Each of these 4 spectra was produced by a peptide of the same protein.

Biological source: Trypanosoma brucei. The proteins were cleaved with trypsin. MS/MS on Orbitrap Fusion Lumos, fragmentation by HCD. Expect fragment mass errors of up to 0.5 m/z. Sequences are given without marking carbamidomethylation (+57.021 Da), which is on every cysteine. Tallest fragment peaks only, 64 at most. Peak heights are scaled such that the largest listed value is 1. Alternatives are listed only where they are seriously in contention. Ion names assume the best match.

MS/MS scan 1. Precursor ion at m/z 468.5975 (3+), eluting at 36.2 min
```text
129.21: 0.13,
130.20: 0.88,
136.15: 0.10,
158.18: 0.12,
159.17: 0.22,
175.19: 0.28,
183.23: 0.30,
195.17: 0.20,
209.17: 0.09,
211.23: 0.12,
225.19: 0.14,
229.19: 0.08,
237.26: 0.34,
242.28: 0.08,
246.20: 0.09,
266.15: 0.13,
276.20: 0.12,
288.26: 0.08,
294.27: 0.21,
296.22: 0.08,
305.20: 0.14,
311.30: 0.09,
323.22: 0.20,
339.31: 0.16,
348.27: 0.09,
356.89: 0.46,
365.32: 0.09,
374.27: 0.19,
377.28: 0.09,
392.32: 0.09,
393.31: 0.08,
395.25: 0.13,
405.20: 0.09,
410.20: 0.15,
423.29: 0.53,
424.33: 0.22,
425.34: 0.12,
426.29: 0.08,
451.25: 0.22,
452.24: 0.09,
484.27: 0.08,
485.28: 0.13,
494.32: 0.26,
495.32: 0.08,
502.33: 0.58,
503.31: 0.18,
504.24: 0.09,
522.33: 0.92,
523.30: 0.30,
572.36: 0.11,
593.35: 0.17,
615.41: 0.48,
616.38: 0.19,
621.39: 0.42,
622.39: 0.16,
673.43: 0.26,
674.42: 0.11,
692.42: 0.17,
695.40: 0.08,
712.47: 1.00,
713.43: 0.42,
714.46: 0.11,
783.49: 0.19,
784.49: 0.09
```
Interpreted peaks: [(175.19, "y1"), (246.20, "y2"), (374.27, "y3"), (502.33, "y4"), (615.41, "y5"), (712.47, "y6"), (356.89, "y6^2"), (783.49, "y7"), (392.32, "y7^2"), (195.17, "b2"), (294.27, "b3"), (423.29, "b4"), (522.33, "b5"), (621.39, "b6"), (311.30, "b6^2"), (692.42, "b7"), (158.18, "y1-17"), (229.19, "y2-17"), (484.27, "y4-18"), (485.28, "y4-17"), (276.20, "b3-18"), (405.20, "b4-18"), (494.32, "a5"), (395.25, "b8^2 or a4"), (503.31, "y4 M+1"), (523.30, "b5 M+1"), (616.38, "y5 M+1"), (622.39, "b6 M+1"), (713.43, "y6 M+1"), (784.49, "y7 M+1")]
Top candidate: HGVEVVAPLQQAR
Probability correct: 99%

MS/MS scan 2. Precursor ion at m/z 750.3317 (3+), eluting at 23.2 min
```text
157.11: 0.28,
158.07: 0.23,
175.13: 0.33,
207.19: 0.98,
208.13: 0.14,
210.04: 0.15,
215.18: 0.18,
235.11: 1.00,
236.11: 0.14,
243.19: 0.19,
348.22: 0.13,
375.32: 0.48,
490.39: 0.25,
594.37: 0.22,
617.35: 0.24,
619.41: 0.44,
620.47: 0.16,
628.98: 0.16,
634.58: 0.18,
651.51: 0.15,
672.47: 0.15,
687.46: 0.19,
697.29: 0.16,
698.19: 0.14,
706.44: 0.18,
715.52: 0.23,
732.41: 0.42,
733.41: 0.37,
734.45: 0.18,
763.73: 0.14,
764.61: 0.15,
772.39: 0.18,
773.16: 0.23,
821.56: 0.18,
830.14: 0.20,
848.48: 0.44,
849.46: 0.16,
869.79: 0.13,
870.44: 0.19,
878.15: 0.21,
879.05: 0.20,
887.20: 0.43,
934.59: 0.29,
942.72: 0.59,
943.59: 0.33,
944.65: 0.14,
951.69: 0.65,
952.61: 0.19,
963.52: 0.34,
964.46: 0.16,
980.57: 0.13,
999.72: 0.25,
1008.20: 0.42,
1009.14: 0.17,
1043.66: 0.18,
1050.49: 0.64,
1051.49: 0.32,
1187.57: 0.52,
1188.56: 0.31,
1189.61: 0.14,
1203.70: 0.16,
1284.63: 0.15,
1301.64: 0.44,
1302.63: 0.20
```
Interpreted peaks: [(175.13, "y1"), (375.32, "y3"), (490.39, "y4"), (619.41, "y5"), (734.45, "y6"), (848.48, "y7"), (963.52, "y8"), (1050.49, "y9"), (1187.57, "y10"), (594.37, "y10^2"), (1301.64, "y11"), (651.51, "y11^2"), (715.52, "y12^2"), (772.39, "y13^2"), (830.14, "y14^2"), (887.20, "y15^2"), (951.69, "y16^2"), (1008.20, "y17^2"), (672.47, "y17^3"), (1043.66, "y18^2"), (235.11, "b2"), (348.22, "b3"), (157.11, "y1-18"), (1284.63, "y11-17"), (878.15, "y15-18^2"), (207.19, "a2"), (706.44, "b6 or y12-18^2"), (620.47, "y5 M+1"), (849.46, "y7 M+1"), (964.46, "y8 M+1"), (1051.49, "y9 M+1"), (1188.56, "y10 M+1"), (1302.63, "y11 M+1")]
Top candidate: YAIENDNKNHSDNDEDVTR
Probability correct: 99%

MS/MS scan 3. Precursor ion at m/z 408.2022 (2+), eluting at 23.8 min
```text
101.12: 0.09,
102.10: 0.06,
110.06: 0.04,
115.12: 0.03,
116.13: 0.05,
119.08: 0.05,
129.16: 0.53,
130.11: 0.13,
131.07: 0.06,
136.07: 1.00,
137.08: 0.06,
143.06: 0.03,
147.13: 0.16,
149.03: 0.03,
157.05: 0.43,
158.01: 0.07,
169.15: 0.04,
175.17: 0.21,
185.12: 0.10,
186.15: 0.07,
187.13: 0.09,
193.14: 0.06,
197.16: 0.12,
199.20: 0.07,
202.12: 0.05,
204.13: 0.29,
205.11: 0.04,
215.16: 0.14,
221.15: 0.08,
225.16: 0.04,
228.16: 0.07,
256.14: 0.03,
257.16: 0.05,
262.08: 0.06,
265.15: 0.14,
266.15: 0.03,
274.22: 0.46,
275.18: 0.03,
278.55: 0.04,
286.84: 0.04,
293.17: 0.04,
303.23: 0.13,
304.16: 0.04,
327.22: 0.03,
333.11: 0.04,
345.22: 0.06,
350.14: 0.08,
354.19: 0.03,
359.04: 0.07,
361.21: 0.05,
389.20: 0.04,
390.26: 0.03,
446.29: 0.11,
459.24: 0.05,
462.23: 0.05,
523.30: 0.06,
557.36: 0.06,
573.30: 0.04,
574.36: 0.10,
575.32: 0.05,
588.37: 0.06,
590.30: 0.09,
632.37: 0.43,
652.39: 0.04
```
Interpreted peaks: [(147.13, "y1"), (204.13, "y2"), (303.23, "y3"), (523.30, "y5"), (652.39, "y6"), (293.17, "b2"), (350.14, "b3"), (129.16, "y1-18"), (187.13, "y2-17"), (265.15, "a2")]
Top candidate: YEGYVGK
Probability correct: 98%

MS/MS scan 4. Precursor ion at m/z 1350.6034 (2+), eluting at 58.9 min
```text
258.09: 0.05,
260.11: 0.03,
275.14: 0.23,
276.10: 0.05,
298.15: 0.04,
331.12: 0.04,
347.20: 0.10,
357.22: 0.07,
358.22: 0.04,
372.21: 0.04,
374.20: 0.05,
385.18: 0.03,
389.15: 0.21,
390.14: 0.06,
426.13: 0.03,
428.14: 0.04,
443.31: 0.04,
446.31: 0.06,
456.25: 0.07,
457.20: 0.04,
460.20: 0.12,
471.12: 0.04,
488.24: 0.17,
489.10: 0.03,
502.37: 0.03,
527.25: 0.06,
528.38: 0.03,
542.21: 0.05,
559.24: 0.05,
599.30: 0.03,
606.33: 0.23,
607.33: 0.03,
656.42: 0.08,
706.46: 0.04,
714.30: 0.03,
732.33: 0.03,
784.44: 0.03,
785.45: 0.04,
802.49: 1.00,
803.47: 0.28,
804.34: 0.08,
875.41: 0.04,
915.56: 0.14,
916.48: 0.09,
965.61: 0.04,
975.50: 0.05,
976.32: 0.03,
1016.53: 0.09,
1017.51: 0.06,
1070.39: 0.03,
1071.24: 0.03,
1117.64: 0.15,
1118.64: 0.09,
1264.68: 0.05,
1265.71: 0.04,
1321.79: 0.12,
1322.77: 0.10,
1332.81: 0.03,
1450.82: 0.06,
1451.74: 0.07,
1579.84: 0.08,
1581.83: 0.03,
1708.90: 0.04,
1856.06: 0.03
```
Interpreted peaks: [(347.20, "y3"), (446.31, "y4"), (606.33, "y5"), (802.49, "y7"), (915.56, "y8"), (1016.53, "y9"), (1117.64, "y10"), (1264.68, "y11"), (1321.79, "y12"), (1450.82, "y13"), (1579.84, "y14"), (1708.90, "y15"), (1856.06, "y16"), (275.14, "b2"), (389.15, "b3"), (488.24, "b4"), (559.24, "b5"), (784.44, "y7-18"), (785.45, "y7-17"), (258.09, "b2-17"), (372.21, "b3-17"), (471.12, "b4-17"), (542.21, "b5-17"), (599.30, "b6-17"), (714.30, "b7-17"), (975.50, "b9-17"), (460.20, "a4"), (390.14, "b3 M+1"), (489.10, "b4 M+1"), (607.33, "y5 M+1"), (803.47, "y7 M+1"), (916.48, "y8 M+1"), (976.32, "b9-17 M+1"), (1017.51, "y9 M+1"), (1118.64, "y10 M+1"), (1265.71, "y11 M+1"), (1322.77, "y12 M+1")]
Top candidate: NCNVAGDNFEEEGFTTLPVCVAEK
Probability correct: 99%

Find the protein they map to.
Uncharacterized protein (Tb10.26.0630, Q389K6).

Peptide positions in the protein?
YAIENDNKNHSDNDEDVTR (153-171), YEGYVGK (260-266), HGVEVVAPLQQAR (554-566), NCNVAGDNFEEEGFTTLPVCVAEK (748-771).

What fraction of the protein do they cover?
Covered: 63 of 1386 residues = 5%.